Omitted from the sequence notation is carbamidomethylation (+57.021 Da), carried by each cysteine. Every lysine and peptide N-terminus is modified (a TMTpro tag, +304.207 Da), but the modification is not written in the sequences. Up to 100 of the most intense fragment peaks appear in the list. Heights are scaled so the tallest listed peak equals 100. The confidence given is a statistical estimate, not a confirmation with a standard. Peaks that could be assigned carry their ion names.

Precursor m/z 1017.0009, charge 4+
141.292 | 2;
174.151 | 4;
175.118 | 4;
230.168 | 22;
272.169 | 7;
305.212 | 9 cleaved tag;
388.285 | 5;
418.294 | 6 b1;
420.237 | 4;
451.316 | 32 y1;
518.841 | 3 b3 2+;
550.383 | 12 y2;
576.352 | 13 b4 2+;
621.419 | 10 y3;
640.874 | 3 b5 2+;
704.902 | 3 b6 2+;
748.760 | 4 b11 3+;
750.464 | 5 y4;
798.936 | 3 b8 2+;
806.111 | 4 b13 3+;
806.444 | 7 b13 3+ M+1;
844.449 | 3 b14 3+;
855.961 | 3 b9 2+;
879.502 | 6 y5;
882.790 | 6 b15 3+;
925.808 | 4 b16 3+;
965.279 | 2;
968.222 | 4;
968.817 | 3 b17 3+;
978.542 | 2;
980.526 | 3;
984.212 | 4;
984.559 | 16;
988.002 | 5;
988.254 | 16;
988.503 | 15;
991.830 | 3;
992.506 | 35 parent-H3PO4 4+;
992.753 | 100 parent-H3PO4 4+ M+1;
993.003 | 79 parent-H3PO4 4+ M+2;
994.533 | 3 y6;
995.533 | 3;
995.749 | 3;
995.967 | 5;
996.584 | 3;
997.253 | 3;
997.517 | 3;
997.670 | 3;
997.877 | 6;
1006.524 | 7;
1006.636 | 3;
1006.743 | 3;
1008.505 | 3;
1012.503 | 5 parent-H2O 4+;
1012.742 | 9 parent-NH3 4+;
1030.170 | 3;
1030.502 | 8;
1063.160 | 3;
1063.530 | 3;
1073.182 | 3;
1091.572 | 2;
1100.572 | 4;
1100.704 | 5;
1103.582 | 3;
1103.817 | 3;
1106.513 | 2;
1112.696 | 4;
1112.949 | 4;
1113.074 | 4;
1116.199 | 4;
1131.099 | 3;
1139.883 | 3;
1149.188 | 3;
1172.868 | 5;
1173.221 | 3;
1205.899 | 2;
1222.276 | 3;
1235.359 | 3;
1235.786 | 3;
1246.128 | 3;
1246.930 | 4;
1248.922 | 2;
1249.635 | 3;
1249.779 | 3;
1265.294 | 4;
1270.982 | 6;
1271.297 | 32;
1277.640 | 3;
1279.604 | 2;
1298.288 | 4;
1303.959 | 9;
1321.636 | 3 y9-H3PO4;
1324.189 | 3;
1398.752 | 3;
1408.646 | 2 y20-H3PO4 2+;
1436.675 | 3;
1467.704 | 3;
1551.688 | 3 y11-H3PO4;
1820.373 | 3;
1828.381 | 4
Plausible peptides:
1) IKWDEQTSNTKGDDDEES[+79.9663]DEEAVK (0.95)
PTMs: phosphorylation on S18; Calculated mass: 4063.9893 Da; Error: -3.6 ppm; Order not fixed by the main ion series: K2-W3, T7-S8, T10-K11, G12-D13

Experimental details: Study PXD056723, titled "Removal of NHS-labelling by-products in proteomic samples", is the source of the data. Species in the dataset: Homo sapiens and Bos taurus. Experimental condition: strain: Expi293; material: cell line tryptic peptides; treatment: pooled quench conditions; extract: phosphopeptide enriched (Zr IMAC); pooled channels: Tris, hydroxylamine, methylamine quench. Proteins were proteolysed with trypsin. Recorded with HCD fragmentation (instrument: Orbitrap Ascend).